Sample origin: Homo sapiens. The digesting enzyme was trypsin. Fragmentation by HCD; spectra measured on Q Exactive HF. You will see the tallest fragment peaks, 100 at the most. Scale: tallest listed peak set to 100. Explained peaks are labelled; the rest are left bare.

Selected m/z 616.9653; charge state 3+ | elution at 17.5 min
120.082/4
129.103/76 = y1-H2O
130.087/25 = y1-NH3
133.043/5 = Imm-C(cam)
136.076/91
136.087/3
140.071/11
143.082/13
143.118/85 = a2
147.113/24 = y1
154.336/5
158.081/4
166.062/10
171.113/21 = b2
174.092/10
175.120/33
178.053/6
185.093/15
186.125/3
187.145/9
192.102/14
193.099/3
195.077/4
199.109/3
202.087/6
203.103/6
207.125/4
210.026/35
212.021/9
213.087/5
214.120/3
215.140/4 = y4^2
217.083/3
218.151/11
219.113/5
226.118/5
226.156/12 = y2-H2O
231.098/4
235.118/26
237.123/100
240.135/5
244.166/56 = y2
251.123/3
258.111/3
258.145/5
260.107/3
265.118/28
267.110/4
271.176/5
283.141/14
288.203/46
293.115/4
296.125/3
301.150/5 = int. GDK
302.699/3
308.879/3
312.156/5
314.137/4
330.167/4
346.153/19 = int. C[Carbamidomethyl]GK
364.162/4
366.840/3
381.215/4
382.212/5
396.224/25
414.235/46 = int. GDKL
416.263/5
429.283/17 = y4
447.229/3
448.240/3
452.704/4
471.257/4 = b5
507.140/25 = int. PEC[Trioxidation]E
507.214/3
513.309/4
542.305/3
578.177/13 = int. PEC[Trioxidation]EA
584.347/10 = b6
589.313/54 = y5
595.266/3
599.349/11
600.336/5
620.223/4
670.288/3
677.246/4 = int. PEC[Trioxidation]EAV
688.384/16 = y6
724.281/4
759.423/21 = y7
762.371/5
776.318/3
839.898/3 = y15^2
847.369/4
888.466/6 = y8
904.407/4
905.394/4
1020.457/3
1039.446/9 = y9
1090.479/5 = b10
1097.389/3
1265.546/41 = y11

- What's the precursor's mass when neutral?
  1847.874 Da, obtained as 3 × (m/z − 1.00728).

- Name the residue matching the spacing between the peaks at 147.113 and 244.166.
  They sit 97.053 apart, and that matches proline (P) (residue mass 97.053).

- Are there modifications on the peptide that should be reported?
  Yes, specifically trioxidation on C9 and carbamidomethylation on C13.

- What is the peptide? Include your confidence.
  AVGDKLPEC[Trioxidation]EAVC[Carbamidomethyl]GKPK (90%)